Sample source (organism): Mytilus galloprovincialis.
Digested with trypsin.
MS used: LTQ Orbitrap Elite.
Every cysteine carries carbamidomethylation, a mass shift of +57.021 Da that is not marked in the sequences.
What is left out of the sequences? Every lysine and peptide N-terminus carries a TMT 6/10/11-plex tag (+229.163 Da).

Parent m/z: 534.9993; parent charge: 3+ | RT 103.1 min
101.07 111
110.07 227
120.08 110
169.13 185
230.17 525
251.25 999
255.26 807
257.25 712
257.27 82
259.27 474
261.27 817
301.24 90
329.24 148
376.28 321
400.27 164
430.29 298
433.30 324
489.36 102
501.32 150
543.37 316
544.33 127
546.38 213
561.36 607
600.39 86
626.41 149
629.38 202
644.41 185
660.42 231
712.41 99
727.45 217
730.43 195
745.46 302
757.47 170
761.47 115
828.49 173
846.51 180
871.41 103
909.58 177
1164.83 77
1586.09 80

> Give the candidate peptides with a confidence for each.
VTITTTPVQGK
Assignment confidence: 99%
Lower-ranked matches: none close

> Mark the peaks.
* 561.36 = y3
* 230.17 = cleaved tag
* 433.30 = y2
* 376.28 = y1
* 543.37 = b3
* 745.46 = b5
* 430.29 = b2
* 660.42 = y4
* 727.45 = b5-H2O
* 644.41 = b4
* 846.51 = b6
* 828.49 = b6-H2O
* 757.47 = y5
* 626.41 = b4-H2O
* 329.24 = b1
* 544.33 = y3-NH3
* 101.07 = imm. Q
* 301.24 = a1

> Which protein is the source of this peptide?
Hemicentin (MGAL_10B052986, A0A8B6GHQ6), residues 3590 to 3600.

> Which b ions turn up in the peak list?
b1, b2, b3, b4, b5 and b6.